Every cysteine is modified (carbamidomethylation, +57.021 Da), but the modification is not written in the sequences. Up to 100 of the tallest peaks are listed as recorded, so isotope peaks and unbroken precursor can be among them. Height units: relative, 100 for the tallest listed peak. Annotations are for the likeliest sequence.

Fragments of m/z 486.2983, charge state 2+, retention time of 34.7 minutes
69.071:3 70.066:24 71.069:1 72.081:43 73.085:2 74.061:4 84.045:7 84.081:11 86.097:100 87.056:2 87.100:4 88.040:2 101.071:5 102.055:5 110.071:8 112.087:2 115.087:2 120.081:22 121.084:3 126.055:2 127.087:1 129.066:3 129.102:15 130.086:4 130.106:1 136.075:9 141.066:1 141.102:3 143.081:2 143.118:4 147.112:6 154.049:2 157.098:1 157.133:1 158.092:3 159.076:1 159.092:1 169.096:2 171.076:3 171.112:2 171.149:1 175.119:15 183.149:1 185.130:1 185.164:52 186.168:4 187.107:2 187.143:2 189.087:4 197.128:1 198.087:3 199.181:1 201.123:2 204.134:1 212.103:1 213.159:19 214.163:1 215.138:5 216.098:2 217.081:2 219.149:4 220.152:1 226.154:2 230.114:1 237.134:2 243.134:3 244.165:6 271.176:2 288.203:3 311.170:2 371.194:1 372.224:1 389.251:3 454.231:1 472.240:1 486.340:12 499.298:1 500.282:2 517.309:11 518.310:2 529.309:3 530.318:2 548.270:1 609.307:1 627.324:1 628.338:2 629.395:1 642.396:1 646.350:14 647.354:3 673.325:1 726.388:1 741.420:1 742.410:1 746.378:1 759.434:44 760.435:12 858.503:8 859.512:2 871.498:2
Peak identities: [(175.119, "y1"), (288.203, "y2"), (389.251, "y3"), (517.309, "y4"), (646.350, "y5"), (759.434, "y6"), (858.503, "y7"), (213.159, "b2"), (158.092, "y1-NH3"), (271.176, "y2-NH3"), (372.224, "y3-NH3"), (499.298, "y4-H2O"), (500.282, "y4-NH3"), (628.338, "y5-H2O"), (741.420, "y6-H2O"), (742.410, "y6-NH3"), (185.164, "a2"), (187.143, "TL-CO internal"), (197.128, "TL-H2O internal"), (212.103, "QT-H2O internal"), (215.138, "TL internal"), (230.114, "QT internal"), (243.134, "LE internal"), (371.194, "LEQ internal"), (472.240, "LEQT internal"), (72.081, "immonium V"), (74.061, "immonium T"), (84.045, "immonium E-H2O"), (86.097, "immonium L/I"), (101.071, "immonium Q"), (102.055, "immonium E"), (112.087, "immonium R-NH3"), (73.085, "immonium V M+1"), (87.100, "immonium L/I M+1"), (186.168, "a2 M+1"), (214.163, "b2 M+1"), (518.310, "y4 M+1"), (647.354, "y5 M+1"), (760.435, "y6 M+1"), (859.512, "y7 M+1")]
Peptide call: IVLEQTLR, likely, 80%; or LVIEQTLR, long shot, 20%
Leucine and isoleucine cannot be told apart here.

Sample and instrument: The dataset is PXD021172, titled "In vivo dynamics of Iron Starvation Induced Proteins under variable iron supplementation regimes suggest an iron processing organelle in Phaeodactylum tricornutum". Organism of origin: Phaeodactylum tricornutum. Digestion: trypsin. The instrument used was Q Exactive Plus.